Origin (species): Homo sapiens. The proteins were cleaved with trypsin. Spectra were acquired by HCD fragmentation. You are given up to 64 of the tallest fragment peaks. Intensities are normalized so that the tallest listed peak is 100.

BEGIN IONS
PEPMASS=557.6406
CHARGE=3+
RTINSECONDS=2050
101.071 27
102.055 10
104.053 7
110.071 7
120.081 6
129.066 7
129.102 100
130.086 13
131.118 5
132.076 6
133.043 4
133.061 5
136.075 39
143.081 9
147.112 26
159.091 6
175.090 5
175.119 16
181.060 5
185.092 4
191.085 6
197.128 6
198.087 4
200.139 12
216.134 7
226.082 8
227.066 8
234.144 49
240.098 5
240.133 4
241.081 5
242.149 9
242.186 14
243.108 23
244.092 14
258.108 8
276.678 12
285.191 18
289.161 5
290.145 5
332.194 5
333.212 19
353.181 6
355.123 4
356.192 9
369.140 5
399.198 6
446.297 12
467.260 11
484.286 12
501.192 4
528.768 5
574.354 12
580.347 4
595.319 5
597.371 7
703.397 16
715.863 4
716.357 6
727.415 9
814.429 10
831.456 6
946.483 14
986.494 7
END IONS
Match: LKNQIQDQEQLVSK, high
Elemental formula: C71H123N21O25
Bond coverage: 11 of 13
Source protein: Centromere protein F (CENPF, P49454)
Position in protein: 2527-2540
Organism: Homo sapiens
Observed mass: 1669.900 Da
Residues the ladder does not order: L1-K2, N3-Q4
Assigned peaks:
  101.071 Imm-Q
  102.055 Imm-E
  129.102 y1-H2O
  130.086 y1-NH3
  147.112 y1
  216.134 y2-H2O
  234.144 y2
  242.186 b2
  333.212 y3
  356.192 NQI internal
  446.297 y4
  467.260 b4-NH3
  484.286 b4
  501.192 QDQE internal
  528.768 y9-H2O++
  574.354 y5
  580.347 b5-NH3
  597.371 b5
  703.397 y6
  814.429 y7-NH3
  831.456 y7
  946.483 y8